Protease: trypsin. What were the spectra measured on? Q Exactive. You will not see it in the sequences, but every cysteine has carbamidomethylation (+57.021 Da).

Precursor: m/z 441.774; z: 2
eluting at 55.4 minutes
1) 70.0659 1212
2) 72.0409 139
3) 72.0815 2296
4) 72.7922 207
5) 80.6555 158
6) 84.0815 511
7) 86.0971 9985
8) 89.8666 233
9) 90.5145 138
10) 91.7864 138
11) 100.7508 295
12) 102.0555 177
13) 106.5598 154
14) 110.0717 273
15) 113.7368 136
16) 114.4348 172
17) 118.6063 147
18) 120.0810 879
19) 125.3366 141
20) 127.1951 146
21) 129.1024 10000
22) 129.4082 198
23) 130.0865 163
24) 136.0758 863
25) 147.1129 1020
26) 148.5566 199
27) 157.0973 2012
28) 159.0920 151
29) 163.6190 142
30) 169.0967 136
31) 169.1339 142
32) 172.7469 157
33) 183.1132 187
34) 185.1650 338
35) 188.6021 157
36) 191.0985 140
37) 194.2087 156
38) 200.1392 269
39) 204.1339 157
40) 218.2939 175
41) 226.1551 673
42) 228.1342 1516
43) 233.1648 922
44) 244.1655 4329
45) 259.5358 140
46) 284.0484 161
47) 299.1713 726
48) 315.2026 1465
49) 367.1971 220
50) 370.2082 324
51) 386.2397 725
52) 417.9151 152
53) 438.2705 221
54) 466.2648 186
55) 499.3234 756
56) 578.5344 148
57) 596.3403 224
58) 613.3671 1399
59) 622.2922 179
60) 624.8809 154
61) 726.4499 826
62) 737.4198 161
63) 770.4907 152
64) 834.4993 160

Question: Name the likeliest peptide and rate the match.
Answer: GVLNLAAPK (prob. 0.99)

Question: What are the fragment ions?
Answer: 70.07 immonium P, 72.08 immonium V, 84.08 immonium K-NH3, 86.10 immonium L/I, 129.10 a(2), 130.09 y(1)-NH3, 147.11 y(1), 157.10 b(2), 169.10 int. AP, 200.14 int. LN-CO, 226.16 y(2)-H2O, 228.13 int. LN, 244.17 y(2), 299.17 int. NLA, 315.20 y(3), 367.20 b(4)-NH3, 370.21 int. NLAA, 386.24 y(4), 499.32 y(5), 596.34 y(6)-NH3, 613.37 y(6), 726.45 y(7)